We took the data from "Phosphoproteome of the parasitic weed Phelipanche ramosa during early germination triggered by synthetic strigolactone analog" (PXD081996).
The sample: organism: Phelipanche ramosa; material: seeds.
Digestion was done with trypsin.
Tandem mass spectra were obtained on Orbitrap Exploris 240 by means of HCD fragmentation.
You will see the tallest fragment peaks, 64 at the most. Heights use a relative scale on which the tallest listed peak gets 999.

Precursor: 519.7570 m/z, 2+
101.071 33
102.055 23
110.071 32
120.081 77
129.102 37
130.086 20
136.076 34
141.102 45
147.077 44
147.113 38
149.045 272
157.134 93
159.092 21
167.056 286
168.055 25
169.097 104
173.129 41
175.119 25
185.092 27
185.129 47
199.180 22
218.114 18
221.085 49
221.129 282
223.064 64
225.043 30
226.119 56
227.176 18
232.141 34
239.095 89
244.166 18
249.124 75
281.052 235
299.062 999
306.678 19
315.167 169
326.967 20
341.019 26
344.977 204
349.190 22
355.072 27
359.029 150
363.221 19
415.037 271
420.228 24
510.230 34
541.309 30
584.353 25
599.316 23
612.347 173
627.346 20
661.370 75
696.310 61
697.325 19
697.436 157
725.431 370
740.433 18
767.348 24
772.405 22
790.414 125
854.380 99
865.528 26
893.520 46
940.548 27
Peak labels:
| m/z | ion |
|---|---|
| 854.380 | y7 |
| 157.134 | a2 |
| 696.310 | y5 |
| 185.129 | b2 |
| 232.141 | y2 |
| 136.076 | Imm-Y |
| 510.230 | y4 |
| 175.119 | y1 |
| 767.348 | y6 |
| 159.092 | Imm-W |
| 244.166 | a3 |
Rank 1: ALSAWYDGR [65%] / AISAWYDGR [25%]
Precursor neutral mass: 1037.499 Da